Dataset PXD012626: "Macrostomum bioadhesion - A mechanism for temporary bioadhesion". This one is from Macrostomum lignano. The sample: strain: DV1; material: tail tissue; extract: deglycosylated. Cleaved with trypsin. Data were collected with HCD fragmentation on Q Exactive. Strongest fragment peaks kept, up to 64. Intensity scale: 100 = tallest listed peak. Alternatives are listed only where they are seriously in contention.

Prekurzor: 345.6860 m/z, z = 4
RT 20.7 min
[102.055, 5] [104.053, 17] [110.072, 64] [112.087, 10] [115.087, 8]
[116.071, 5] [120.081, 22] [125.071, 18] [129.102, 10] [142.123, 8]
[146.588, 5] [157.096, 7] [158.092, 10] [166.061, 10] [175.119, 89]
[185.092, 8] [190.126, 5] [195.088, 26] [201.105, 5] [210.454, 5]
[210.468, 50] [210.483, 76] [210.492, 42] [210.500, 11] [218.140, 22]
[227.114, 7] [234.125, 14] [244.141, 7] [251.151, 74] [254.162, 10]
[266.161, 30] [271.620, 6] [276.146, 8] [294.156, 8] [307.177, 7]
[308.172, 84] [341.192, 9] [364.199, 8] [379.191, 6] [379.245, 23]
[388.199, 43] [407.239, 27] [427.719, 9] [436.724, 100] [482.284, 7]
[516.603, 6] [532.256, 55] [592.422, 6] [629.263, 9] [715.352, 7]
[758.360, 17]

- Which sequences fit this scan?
  LHGVTPSRPMER
Confidence in the match: 99%

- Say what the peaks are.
  102.055 → Imm-E
104.053 → Imm-M
110.072 → Imm-H
112.087 → Imm-R-NH3
129.102 → GV-CO internal
157.096 → GV internal
158.092 → y1-NH3+
175.119 → y1+
185.092 → PS internal
195.088 → HG internal
244.141 → SR internal
251.151 → b2+
254.162 → RP internal
294.156 → HGV internal
308.172 → b3+
341.192 → PSR internal
379.191 → y6-H2O++
379.245 → a4+
388.199 → y6++
407.239 → b4+
427.719 → y7-H2O++
436.724 → y7++
532.256 → y4+
758.360 → y6-NH3+

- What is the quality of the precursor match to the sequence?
  +0.7 ppm, based on a calculated m/z of 345.6858.